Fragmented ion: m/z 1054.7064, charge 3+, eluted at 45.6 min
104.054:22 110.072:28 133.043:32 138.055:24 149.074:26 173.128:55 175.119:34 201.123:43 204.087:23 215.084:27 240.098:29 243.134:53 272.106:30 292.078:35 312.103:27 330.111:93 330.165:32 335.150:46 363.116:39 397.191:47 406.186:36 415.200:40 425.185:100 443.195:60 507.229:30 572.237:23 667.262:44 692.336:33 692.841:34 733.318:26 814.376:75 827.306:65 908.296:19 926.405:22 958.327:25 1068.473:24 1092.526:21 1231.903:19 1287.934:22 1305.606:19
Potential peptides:
1) C[Pyro-carbamidomethyl]VSLEQTC[Carbamidomethyl]DGVDHC[Carbamidomethyl]GDGSDEMC[Carbamidomethyl]C[Carbamidomethyl]TAC[Carbamidomethyl]R (0.40)
Precursor neutral mass: 3161.097 Da
Marked peaks:
imm. M	104.054
imm. H	110.072
imm. C(cam)	133.043
SL-28 internal	173.128
y1	175.119
SL internal	201.123
a2	215.084
LE internal	243.134
MC[Carbamidomethyl] internal	292.078
b3-18	312.103
b3	330.111
SLE internal	330.165
y2	335.150
y3	406.186
a4	415.200
b4-18	425.185
b4	443.195
y4	507.229
b5	572.237
y5	667.262
y6	827.306
y15^2	908.296
y7	958.327
y21^2	1231.903

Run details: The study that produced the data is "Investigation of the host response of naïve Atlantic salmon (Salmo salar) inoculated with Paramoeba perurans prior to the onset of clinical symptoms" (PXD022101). Species sampled: Salmo salar. Experimental condition: material: blood serum. Proteins were proteolysed with trypsin. Measured on Q Exactive (HCD).